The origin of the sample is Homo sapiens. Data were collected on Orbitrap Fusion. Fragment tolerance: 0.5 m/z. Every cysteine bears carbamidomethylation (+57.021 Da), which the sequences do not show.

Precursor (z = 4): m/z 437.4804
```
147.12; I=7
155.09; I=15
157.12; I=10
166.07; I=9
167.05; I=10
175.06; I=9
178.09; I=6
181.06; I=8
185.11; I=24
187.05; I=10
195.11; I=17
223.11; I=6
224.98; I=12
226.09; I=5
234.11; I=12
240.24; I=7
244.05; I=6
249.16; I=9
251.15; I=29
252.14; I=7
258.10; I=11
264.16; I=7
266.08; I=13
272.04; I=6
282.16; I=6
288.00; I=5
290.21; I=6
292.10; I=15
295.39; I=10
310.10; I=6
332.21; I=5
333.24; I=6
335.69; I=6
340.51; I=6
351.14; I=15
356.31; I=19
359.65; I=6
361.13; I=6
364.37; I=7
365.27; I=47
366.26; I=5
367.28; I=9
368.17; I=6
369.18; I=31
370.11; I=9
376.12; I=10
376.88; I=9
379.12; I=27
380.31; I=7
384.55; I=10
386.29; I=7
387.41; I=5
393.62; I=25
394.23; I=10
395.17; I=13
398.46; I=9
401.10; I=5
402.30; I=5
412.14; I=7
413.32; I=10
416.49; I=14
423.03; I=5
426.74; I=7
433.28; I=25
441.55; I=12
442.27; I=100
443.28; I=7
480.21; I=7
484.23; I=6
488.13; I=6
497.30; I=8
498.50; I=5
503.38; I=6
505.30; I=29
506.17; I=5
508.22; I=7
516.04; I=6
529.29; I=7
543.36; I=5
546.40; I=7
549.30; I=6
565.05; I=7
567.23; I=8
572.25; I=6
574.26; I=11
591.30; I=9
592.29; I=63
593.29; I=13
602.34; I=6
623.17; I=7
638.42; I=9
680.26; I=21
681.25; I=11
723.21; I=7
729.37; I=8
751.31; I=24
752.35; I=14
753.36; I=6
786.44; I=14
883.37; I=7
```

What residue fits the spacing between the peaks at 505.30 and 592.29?
The separation is 86.99, consistent with serine (S) at residue mass 87.03.

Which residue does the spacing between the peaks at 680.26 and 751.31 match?
The two peaks differ by 71.05; this matches alanine (A), residue mass 71.04.

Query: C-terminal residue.
That is arginine (R).

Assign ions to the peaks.
185.11 -> y1+ +R[Label:13C(6)15N(4)]; 272.04 -> y2+ +S; 369.18 -> y3+ +P; 505.30 -> y4+ +K[Label:13C(6)15N(2)]; 592.29 -> y5+ +S; 729.37 -> y6+ +H; 365.27 -> y6++; 786.44 -> y7+ +G; 883.37 -> y8+ +P; 442.27 -> y8++; 251.15 -> b2+ +IH; 379.12 -> b3+ +Q; 508.22 -> b4+ +E; 680.26 -> b6+ +GD; 751.31 -> b7+ +A; 376.12 -> b7++; 167.05 -> y1-H2O+; 361.13 -> b3-H2O+; 223.11 -> a2+; 351.14 -> a3+ or y3-H2O+; 370.11 -> y3+ M+1; 380.31 -> b3+ M+1; 506.17 -> y4+ M+1; 593.29 -> y5+ M+1; 681.25 -> b6+ M+1; 752.35 -> b7+ M+1

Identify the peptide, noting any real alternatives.
IHQEGDALPGHSK[Label:13C(6)15N(2)]PSR[Label:13C(6)15N(4)], probability 99%

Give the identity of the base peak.
That's y8++ at m/z 442.27, in other words the last 8 residues (PGHSKPSR), charge 2+.